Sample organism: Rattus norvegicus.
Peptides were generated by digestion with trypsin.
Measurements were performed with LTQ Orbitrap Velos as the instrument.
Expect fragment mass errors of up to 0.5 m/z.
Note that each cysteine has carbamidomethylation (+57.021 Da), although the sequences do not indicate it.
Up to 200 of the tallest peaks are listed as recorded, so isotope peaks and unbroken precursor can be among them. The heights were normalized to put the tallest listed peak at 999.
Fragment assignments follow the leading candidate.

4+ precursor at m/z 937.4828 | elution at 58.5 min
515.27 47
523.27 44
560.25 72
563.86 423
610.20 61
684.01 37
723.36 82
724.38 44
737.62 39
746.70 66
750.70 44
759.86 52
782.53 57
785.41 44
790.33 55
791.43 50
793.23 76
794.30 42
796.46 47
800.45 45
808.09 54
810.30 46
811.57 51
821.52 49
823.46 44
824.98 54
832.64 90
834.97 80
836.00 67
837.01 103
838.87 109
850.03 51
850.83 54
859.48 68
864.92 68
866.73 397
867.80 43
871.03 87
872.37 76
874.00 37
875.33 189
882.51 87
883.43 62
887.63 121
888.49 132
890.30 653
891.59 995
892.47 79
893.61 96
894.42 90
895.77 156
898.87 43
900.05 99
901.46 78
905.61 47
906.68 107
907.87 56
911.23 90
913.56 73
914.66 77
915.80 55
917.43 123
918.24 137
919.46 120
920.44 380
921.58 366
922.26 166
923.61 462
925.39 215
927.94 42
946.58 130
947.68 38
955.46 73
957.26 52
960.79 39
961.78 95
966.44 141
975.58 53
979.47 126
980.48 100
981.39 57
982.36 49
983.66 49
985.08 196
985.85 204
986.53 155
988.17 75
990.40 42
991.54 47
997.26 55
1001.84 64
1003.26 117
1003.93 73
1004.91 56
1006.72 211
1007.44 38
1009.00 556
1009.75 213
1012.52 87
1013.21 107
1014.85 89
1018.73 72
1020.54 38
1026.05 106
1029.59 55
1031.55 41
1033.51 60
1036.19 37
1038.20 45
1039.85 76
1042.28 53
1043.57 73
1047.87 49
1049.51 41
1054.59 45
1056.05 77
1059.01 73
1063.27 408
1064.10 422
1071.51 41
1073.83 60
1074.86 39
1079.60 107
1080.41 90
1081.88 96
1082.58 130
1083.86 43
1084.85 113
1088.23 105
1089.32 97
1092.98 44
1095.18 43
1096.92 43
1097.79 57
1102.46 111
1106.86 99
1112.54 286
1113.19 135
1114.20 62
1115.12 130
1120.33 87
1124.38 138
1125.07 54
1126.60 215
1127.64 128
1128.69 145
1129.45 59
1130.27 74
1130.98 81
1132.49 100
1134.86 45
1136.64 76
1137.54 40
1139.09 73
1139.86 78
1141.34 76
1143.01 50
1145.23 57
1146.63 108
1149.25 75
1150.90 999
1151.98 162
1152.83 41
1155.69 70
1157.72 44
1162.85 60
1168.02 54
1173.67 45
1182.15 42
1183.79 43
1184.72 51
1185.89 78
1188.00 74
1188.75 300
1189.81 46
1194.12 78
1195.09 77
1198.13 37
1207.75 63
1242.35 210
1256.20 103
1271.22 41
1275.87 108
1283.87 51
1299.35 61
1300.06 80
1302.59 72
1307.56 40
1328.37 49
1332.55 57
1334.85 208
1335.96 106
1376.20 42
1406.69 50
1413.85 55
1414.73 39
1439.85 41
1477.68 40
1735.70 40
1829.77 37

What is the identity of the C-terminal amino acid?
Lysine [K].

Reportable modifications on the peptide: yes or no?
Yes, it carries oxidation on M5.

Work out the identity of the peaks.
1029.59 [y10], 1126.60 [y11], 563.86 [y11 2+], 1006.72 [y18 2+], 1063.27 [y19 2+], 866.73 [y23 3+], 1334.85 [y24 2+], 890.30 [y24 3+], 1009.00 [y28 3+], 1112.54 [y30 3+], 1150.90 [y31 3+], 1188.75 [y32 3+], 560.25 [b5], 723.36 [b6], 1079.60 [b10], 918.24 [b17 2+], 1012.52 [y10-NH3], 923.61 [b8 or y25 3+], 724.38 [b6 13C], 1080.41 [b10 13C]

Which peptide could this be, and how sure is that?
ALIDM[Oxidation]YAEGVADLDEIVLHYPYIPPGEKEASLAK [confident]

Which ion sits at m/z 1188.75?
The peak at m/z 1188.75 comes from y32 3+, that is, the last 32 residues (IDMYAEGVADLDEIVLHYPYIPPGEKEASLAK), charge 3+.

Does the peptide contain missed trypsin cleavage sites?
1, C-terminal to K28.

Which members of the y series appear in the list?
y10, y11, y18, y19, y23, y24, y28, y30, y31 and y32.